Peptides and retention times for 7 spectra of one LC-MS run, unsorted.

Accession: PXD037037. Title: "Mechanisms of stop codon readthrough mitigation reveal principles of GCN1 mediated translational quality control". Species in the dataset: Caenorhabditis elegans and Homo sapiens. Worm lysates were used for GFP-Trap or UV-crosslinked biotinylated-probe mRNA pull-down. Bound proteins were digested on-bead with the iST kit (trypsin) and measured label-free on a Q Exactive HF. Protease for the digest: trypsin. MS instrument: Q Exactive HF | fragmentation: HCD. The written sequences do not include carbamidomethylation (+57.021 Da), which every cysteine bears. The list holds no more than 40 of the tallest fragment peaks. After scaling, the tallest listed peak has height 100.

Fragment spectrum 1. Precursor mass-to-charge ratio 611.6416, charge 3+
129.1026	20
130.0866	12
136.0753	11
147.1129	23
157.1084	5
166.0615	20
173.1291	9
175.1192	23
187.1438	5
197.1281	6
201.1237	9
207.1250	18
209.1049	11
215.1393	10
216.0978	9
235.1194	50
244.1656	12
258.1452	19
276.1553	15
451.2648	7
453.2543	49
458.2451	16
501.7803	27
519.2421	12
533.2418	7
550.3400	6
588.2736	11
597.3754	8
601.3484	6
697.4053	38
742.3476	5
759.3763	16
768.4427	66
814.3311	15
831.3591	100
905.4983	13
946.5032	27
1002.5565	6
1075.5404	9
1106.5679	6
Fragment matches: 136.0753 imm. Y | 157.1084 y1-H2O+ | 175.1192 y1+ | 207.1250 int. PH-CO | 209.1049 int. HA | 216.0978 int. QS | 235.1194 int. PH | 451.2648 y3+ | 453.2543 y7++ | 501.7803 y8++ | 533.2418 b9++ | 550.3400 y4+ | 588.2736 b5+ | 697.4053 y5+ | 768.4427 y6+ | 814.3311 b7-NH3+ | 831.3591 b7+ | 905.4983 y7+ | 1002.5565 y8+
ID: RQSSEQDPHAFVYIR
Confidence: near certain
tR = 65.4 min

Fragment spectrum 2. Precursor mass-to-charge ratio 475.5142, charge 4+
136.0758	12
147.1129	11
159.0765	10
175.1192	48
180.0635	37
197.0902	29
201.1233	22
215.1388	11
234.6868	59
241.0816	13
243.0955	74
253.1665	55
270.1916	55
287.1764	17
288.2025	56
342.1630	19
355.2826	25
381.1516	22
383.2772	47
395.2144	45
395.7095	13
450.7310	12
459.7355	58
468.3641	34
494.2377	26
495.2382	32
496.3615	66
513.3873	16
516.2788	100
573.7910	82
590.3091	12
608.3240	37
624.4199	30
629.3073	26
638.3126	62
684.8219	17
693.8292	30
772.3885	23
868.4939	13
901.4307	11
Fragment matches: 175.1192 y1+ | 253.1665 b2-NH3+ | 270.1916 b2+ | 287.1764 y4++ | 288.2025 y2+ | 355.2826 a3+ | 383.2772 b3+ | 395.2144 y6++ | 450.7310 y7-H2O++ | 459.7355 y7++ | 468.3641 a4+ | 496.3615 b4+ | 516.2788 y8++ | 573.7910 y9++ | 624.4199 b5+ | 629.3073 y10-H2O++ | 638.3126 y10++ | 693.8292 y11-NH3++ | 772.3885 y6-NH3+ | 868.4939 b7+ | 901.4307 y7-NH3+
ID: IRLLQEDLESERELR
Confidence: near certain
tR = 92.6 min

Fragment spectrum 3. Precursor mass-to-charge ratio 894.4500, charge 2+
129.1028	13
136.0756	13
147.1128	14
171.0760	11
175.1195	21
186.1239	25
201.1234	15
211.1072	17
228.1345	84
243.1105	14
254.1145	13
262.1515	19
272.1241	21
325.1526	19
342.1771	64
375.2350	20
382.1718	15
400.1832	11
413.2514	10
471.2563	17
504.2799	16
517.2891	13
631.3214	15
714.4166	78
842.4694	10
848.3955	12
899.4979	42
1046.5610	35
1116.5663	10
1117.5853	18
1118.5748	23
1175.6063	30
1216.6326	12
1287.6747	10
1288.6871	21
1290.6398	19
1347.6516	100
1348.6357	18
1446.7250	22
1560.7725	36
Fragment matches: 175.1195 y1+ | 201.1234 int. IS | 211.1072 b2-NH3+ | 228.1345 b2+ | 243.1105 int. QN | 262.1515 y2+ | 272.1241 int. VGD | 325.1526 b3-NH3+ | 342.1771 b3+ | 375.2350 y3+ | 504.2799 y4+ | 714.4166 y6+ | 842.4694 y7+ | 899.4979 y8+ | 1046.5610 y9+ | 1175.6063 y10+ | 1290.6398 y11+ | 1347.6516 y12+ | 1446.7250 y13+ | 1560.7725 y14+
ID: VQNVGDEFGQPIEISR
Confidence: near certain
tR = 109.2 min

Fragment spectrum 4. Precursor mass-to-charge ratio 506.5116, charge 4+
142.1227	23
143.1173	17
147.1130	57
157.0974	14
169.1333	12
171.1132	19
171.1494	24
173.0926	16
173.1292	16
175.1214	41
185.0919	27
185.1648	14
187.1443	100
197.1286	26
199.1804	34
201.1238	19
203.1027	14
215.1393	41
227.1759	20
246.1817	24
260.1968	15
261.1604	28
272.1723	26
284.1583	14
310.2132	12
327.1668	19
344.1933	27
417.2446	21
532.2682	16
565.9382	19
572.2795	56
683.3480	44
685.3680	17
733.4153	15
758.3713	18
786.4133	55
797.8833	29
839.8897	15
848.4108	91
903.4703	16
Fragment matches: 157.0974 int. SP-CO | 173.1292 int. LS-CO | 175.1214 y1+ | 185.0919 int. SP | 187.1443 a2+ | 197.1286 b2-H2O+ | 201.1238 int. LS | 215.1393 b2+ | 310.2132 b3-H2O+ | 417.2446 y3+ | 532.2682 y4+ | 565.9382 y14+++ | 683.3480 y11++ | 758.3713 y6+ | 797.8833 y13++ | 839.8897 y14-NH3++ | 848.4108 y14++
ID: LTITNDHNRLSPEDIER
Confidence: near certain
tR = 77.1 min

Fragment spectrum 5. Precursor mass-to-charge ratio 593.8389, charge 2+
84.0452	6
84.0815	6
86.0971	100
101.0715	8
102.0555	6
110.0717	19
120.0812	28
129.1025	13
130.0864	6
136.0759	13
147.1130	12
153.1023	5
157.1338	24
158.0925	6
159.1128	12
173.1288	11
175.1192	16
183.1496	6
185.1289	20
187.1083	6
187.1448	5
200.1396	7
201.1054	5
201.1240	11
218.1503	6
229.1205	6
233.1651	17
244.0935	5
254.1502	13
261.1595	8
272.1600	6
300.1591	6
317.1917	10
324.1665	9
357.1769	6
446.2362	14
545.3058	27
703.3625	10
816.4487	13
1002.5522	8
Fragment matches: 84.0452 imm. E-H2O | 84.0815 imm. K-NH3 | 86.0971 imm. L/I | 101.0715 imm. Q | 102.0555 imm. E | 129.1025 y1-H2O+ | 130.0864 y1-NH3+ | 147.1130 y1+ | 157.1338 a2+ | 159.1128 int. SV-CO | 185.1289 b2+ | 187.1083 int. SV | 200.1396 y2-H2O+ | 201.1240 y2-NH3+ | 218.1503 y2+ | 229.1205 int. ID | 244.0935 int. DQ | 254.1502 b3-H2O+ | 272.1600 b3+ | 357.1769 int. IDQ | 703.3625 y6+ | 816.4487 y7+ | 1002.5522 y9+
ID: LASVIDQLEAK
Confidence: near certain
tR = 104.3 min

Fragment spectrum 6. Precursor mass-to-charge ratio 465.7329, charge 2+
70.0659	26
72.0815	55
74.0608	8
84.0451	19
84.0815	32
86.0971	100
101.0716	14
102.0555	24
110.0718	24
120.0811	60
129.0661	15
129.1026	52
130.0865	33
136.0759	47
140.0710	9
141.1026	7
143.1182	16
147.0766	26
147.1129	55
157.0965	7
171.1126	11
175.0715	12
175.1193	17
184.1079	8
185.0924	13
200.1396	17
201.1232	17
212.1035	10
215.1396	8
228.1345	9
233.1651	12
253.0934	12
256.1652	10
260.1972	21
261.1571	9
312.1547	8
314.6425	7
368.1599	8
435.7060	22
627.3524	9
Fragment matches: 84.0451 imm. E-H2O | 84.0815 imm. K-NH3 | 86.0971 imm. L/I | 102.0555 imm. E | 120.0811 imm. F | 129.1026 y1-H2O+ | 130.0865 y1-NH3+ | 136.0759 imm. Y | 147.0766 a2+ | 147.1129 y1+ | 175.0715 b2+ | 260.1972 y2+ | 368.1599 int. GFY | 627.3524 y5+
ID: SSEGFYLK
Confidence: very likely
tR = 62.7 min

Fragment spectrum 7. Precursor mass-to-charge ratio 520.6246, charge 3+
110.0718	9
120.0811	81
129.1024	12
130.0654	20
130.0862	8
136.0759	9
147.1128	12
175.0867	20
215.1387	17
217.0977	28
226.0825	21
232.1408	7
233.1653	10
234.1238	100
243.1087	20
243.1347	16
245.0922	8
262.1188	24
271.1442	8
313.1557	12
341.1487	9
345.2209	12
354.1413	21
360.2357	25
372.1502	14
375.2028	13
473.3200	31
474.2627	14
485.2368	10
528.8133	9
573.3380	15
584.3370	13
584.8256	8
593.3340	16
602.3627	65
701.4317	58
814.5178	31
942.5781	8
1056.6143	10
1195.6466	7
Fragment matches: 120.0811 imm. F | 129.1024 y1-H2O+ | 130.0862 y1-NH3+ | 147.1128 y1+ | 215.1387 int. IE-CO | 234.1238 a2+ | 243.1087 int. NQ | 243.1347 int. IE | 245.0922 b2-NH3+ | 262.1188 b2+ | 354.1413 int. ENQ-H2O | 360.2357 y3+ | 372.1502 int. ENQ | 375.2028 b3+ | 473.3200 y4+ | 485.2368 int. IENQ | 528.8133 y9++ | 584.8256 y10-NH3++ | 593.3340 y10++ | 602.3627 y5+ | 701.4317 y6+ | 814.5178 y7+ | 942.5781 y8+ | 1056.6143 y9+
ID: NFIENQLVEIGRK
Confidence: near certain
tR = 112.8 min